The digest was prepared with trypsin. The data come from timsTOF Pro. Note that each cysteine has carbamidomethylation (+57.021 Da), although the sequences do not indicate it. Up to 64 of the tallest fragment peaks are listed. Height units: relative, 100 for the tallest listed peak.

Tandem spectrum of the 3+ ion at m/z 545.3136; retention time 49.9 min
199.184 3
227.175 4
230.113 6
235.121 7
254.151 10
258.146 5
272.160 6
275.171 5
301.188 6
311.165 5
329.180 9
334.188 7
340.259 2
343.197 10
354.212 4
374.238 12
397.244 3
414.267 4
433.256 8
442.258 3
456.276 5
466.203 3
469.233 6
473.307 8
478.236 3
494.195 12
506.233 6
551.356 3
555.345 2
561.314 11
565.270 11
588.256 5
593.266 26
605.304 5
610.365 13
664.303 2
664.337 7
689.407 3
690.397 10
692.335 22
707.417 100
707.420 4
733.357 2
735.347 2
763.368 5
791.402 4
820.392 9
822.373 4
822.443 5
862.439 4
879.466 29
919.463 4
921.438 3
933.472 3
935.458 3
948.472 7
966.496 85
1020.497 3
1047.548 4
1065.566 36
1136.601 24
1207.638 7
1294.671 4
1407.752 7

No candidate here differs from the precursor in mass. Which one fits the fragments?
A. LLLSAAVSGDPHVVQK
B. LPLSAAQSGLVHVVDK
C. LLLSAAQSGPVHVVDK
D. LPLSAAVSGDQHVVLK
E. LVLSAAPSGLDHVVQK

A = LLLSAAVSGDPHVVQK. Totals of matched b and y ions: 16 for A, 0 for B, 7 for C, 0 for D and 5 for E.

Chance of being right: 99%
Labelled peaks: 227.175 is b2; 230.113 is internal SAA; 254.151 is internal LSA-18; 258.146 is y2-17; 272.160 is internal LSA; 275.171 is y2; 329.180 is internal SAAV; 334.188 is internal PHV; 340.259 is b3; 343.197 is internal LSAA; 354.212 is y6(2+); 374.238 is y3; 433.256 is internal PHVV; 456.276 is y4-17; 473.307 is y4; 551.356 is b6-18; 561.314 is internal PHVVQ; 610.365 is y5; 690.397 is y6-17; 707.420 is y6; 822.443 is y7; 862.439 is y8-17; 879.466 is y8; 966.496 is y9; 1047.548 is y10-18; 1065.566 is y10; 1136.601 is y11; 1207.638 is y12; 1294.671 is y13; 1407.752 is y14